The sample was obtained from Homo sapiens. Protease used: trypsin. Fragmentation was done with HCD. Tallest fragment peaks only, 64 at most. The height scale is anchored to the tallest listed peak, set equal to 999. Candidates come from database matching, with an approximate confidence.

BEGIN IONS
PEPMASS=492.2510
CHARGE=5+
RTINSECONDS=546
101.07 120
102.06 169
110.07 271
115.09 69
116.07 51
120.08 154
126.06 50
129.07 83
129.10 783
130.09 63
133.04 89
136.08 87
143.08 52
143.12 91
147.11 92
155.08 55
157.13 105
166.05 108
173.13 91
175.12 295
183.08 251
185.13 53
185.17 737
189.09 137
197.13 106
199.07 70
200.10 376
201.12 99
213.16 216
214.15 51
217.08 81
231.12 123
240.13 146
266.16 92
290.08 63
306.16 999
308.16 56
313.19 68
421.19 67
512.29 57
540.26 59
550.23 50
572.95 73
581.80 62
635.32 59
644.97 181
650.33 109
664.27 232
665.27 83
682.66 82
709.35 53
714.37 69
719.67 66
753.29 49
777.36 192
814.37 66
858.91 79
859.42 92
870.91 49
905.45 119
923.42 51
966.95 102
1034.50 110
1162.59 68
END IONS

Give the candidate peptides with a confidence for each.
VIAQLSEC[Carbamidomethyl]EKHKEKINEDMR
P(correct): 99%

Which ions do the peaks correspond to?
y2 (306.16), a2 (185.17), AQ internal (200.10), y1 (175.12), H immonium (110.07), y5 (664.27), b2 (213.16), y6 (777.36), y15+++ (644.97), E immonium (102.06), SE-CO internal (189.09), Q immonium (101.07), y7 (905.45), y8 (1034.50), y10++ (650.33), IA-CO internal (157.13), y15++ (966.95), LS internal (201.12), y13++ isotope (859.42), KH internal (266.16), LS-CO internal (173.13), C(cam) immonium (133.04), y16+++ (682.66), SE internal (217.08), y13++ (858.91), y13+++ (572.95), SE-H2O internal (199.07), y11++ (714.37), y9 (1162.59), IAQ internal (313.19), y3 (421.19), EC[Carbamidomethyl] internal (290.08), y9++ (581.80), IA internal (185.13), y14++ (923.42), y4 (550.23)